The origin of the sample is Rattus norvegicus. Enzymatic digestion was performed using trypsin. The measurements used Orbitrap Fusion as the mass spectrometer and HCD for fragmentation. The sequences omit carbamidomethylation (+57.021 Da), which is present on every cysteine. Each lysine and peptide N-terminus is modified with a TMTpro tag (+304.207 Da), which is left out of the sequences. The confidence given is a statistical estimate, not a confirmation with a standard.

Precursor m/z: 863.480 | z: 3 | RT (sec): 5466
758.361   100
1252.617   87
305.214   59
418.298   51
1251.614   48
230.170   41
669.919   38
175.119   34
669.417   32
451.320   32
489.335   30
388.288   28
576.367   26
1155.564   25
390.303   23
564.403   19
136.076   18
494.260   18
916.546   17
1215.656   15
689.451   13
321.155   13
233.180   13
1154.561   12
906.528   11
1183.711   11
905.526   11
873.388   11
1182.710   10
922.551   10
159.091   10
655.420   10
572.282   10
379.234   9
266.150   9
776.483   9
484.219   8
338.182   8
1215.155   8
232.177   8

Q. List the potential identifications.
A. LASLSEKPPAIDWAYYR
Reliability: 0.99

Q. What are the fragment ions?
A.
  136.076 immonium Y
  159.091 immonium W
  175.119 y1
  266.150 PPA internal
  305.214 tag ion
  321.155 y2-NH3
  338.182 y2
  379.234 PPAI internal
  390.303 a1
  418.298 b1
  484.219 y3-NH3
  489.335 b2
  494.260 PPAID internal
  572.282 y4
  576.367 b3
  669.417 b7^2
  669.919 b7^2 13C
  689.451 b4
  758.361 y5
  776.483 b5
  873.388 y6
  905.526 b6
  906.528 b6 13C
  1154.561 y9
  1251.614 y10

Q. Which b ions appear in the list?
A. b1, b2, b3, b4, b5, b6 and b7.

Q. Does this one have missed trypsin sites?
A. The peptide contains none.

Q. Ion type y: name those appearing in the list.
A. y1, y2, y4, y5, y6, y9 and y10.

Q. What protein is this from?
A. ATP synthase peripheral stalk subunit d, mitochondrial (Atp5pd, P31399), residues 42 to 58 (shared; other genes: 1).